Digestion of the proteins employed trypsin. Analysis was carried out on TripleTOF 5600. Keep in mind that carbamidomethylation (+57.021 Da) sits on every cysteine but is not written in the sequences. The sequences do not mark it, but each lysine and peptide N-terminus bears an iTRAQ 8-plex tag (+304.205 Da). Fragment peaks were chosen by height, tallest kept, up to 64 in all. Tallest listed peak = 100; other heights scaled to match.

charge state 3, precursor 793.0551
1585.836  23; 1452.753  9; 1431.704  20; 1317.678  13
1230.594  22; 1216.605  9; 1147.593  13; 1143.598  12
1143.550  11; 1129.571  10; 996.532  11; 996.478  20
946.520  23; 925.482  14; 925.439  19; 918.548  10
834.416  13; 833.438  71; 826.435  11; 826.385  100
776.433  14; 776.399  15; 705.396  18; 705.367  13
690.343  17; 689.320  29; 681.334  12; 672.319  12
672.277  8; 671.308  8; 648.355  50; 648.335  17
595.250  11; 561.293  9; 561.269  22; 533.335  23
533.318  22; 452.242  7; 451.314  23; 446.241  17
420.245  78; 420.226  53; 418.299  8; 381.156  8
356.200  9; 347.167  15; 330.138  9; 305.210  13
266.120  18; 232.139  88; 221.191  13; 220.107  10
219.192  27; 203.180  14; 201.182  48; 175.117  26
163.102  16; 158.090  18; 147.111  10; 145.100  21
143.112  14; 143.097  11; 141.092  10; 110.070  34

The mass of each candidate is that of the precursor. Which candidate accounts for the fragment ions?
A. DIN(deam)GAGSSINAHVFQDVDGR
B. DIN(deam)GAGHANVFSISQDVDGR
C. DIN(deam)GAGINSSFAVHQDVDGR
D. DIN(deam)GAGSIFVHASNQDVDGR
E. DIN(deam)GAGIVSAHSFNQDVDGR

Candidate C, DIN(deam)GAGINSSFAVHQDVDGR. Series b and y, matched ions: 13 for A, 12 for B, 20 for C, 12 for D and 13 for E.

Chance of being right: 0.99
Interpreted peaks:
175.117  y1 +R
232.139  y2 +G
347.167  y3 +D
446.241  y4 +V
561.269  y5 +D
689.320  y6 +Q
826.385  y7 +H
925.439  y8 +V
996.478  y9 +A
1143.550  y10 +F
1230.594  y11 +S
420.245  b1 +D
533.318  b2 +I
648.355  b3 +N(deam)
705.367  b4 +G
776.399  b5 +A
833.438  b6 +G
946.520  b7 +I
1147.593  b9 +NS
1452.753  b12 +SFA
158.090  y1-17
330.138  y3-17
671.308  y6-18
1129.571  b9-18
1216.605  b10-18
110.070  immonium H